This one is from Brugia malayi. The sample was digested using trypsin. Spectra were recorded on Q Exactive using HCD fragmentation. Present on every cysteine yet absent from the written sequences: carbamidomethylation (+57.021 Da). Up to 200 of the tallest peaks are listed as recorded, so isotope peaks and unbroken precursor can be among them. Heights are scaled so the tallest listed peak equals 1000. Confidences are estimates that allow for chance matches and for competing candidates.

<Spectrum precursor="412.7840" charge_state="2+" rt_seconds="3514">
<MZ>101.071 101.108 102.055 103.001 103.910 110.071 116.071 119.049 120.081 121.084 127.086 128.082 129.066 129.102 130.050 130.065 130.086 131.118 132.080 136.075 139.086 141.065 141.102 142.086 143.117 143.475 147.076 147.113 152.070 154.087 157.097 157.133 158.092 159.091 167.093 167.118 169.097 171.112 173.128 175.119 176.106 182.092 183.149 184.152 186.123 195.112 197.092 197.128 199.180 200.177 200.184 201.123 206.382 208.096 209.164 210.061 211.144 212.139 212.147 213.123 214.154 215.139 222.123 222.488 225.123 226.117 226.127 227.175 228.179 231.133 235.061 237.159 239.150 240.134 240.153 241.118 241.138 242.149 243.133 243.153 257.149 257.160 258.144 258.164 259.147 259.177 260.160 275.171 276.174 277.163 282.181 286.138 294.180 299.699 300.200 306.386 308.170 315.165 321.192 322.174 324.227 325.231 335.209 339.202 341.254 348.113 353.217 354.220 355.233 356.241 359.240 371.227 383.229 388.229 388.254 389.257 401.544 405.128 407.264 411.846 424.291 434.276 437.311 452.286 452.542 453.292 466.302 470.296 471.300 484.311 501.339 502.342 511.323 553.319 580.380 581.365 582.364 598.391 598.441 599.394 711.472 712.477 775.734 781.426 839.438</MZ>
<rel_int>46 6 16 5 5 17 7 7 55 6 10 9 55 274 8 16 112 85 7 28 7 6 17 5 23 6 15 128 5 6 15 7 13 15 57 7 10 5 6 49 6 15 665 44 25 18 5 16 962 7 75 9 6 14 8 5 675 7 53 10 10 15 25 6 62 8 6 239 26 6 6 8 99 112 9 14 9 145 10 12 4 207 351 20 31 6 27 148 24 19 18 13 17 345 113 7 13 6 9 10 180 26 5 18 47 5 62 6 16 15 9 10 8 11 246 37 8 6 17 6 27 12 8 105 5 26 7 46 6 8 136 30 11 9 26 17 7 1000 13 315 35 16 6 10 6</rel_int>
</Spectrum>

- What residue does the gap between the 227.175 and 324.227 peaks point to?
  The match is proline (P): gap 97.052, residue mass 97.053.

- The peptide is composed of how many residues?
  7 residues long.

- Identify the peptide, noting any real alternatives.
  ILPLLQK (confidence 99%)

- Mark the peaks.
  101.07 [imm(Q)]; 101.11 [imm(K)]; 129.10 [y1-H2O]; 130.09 [y1-NH3]; 147.11 [y1]; 183.15 [internal-LP-CO]; 184.15 [internal-LP-CO 13C]; 199.18 [a2]; 200.18 [a2 13C]; 209.16 [b2-H2O]; 211.14 [internal-LP]; 212.15 [internal-LP 13C]; 214.15 [internal-LQ-CO]; 227.18 [b2]; 228.18 [b2 13C]; 242.15 [internal-LQ]; 243.15 [internal-LQ 13C]; 257.16 [y2-H2O]; 258.14 [y2-NH3]; 258.16 [y2-H2O 13C]; 259.15 [y2-NH3 13C]; 275.17 [y2]; 276.17 [y2 13C]; 299.70 [y5^2]; 300.20 [y5^2 13C]; 324.23 [b3]; 325.23 [b3 13C]; 355.23 [internal-LLQ]; 356.24 [y6^2]; 371.23 [y3-NH3]; 388.25 [y3]; 389.26 [y3 13C]; 437.31 [b4]; 452.29 [internal-PLLQ]; 453.29 [internal-PLLQ 13C]; 484.31 [y4-NH3]; 501.34 [y4]; 502.34 [y4 13C]; 581.37 [y5-NH3]; 582.36 [y5-NH3 13C]; 598.39 [y5]; 599.39 [y5 13C]; 711.47 [y6]; 712.48 [y6 13C]

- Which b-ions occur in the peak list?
  b2, b3 and b4.